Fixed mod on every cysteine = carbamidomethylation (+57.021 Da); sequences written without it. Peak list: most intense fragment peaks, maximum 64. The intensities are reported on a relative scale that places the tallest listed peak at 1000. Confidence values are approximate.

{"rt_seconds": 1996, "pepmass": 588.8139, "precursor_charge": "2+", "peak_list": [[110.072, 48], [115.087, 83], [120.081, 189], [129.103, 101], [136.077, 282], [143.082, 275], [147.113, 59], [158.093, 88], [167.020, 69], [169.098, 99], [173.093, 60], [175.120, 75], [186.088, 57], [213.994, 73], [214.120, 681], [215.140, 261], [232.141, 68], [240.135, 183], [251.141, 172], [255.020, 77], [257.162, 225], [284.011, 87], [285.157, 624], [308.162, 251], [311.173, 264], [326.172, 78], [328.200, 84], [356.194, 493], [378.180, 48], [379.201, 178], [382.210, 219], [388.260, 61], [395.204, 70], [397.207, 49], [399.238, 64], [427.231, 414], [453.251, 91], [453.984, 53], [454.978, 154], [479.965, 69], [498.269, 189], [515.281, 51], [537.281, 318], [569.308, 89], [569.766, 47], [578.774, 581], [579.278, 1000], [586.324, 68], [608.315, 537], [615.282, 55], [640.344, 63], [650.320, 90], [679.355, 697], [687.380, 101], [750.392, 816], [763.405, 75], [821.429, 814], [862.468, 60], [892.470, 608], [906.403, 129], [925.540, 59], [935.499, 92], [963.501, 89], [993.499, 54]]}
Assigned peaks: 175.120 (y1) | 232.141 (y2) | 395.204 (y3) | 537.281 (y5) | 608.315 (y6) | 679.355 (y7) | 750.392 (y8) | 821.429 (y9) | 892.470 (y10) | 963.501 (y11) | 143.082 (b2) | 214.120 (b3) | 285.157 (b4) | 356.194 (b5) | 427.231 (b6) | 498.269 (b7) | 569.308 (b8) | 640.344 (b9) | 158.093 (y1-NH3) | 378.180 (y3-NH3) | 115.087 (a2) | 257.162 (a4) | 328.200 (a5) | 399.238 (a6) | 136.077 (imm Y)
Call: AAAAAAAAAAAYGR (99%)
Mods: none | Monoisotopic mass: 1175.6047 Da | Intensity explained: 59% | Backbone bonds with an ion: 11 of 13 | Protein: Transducin-like enhancer protein 4 (TLE4, Q04727) | Protein positions: 405-418 | Protein's organism: Homo sapiens | Neutral mass: 1175.613 Da

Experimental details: Species of origin: Homo sapiens. The fragments were produced by HCD.